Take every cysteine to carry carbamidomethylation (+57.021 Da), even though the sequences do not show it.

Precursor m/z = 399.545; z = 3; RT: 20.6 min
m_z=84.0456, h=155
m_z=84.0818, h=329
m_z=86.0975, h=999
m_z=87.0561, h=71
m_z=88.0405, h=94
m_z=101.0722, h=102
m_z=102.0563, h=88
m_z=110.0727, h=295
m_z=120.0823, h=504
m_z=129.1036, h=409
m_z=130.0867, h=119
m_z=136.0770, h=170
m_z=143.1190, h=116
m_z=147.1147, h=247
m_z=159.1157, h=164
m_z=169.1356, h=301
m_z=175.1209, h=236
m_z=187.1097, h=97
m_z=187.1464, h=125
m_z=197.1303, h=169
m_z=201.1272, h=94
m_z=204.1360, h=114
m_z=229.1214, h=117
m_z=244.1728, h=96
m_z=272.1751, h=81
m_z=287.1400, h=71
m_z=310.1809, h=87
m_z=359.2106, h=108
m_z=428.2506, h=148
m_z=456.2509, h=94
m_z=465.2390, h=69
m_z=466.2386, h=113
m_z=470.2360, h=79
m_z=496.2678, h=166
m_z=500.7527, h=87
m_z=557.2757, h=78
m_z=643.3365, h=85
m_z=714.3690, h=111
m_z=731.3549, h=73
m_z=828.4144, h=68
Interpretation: PVATNAFHSPR
Confidence in the match: very likely
Other possibilities: -
Elemental formula: C53H81N17O15; Calculated mass: 1195.6098 Da; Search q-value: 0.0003; Protein's organism: Homo sapiens; Order not fixed by the main ion series: P1-V2
Assigned peaks: 87.06 -> N immonium, 110.07 -> H immonium, 120.08 -> F immonium, 169.14 -> a2, 175.12 -> y1, 197.13 -> b2, 272.18 -> y2, 287.14 -> int(ATN), 359.21 -> y3, 465.24 -> y8++, 466.24 -> b5-NH3, 496.27 -> y4, 500.75 -> y9++, 643.34 -> y5, 714.37 -> y6, 828.41 -> y7

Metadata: Organism: Homo sapiens. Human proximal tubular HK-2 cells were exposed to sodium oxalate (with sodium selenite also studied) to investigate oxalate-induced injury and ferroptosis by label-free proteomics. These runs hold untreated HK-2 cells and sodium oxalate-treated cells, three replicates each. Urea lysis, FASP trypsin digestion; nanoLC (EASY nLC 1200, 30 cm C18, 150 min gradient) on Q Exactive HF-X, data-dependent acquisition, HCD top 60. Recorded for this sample: strain: HK-2; material: cells; treatment: sodium oxalate. Proteins were cut into peptides with trypsin. MS/MS fragmentation: HCD.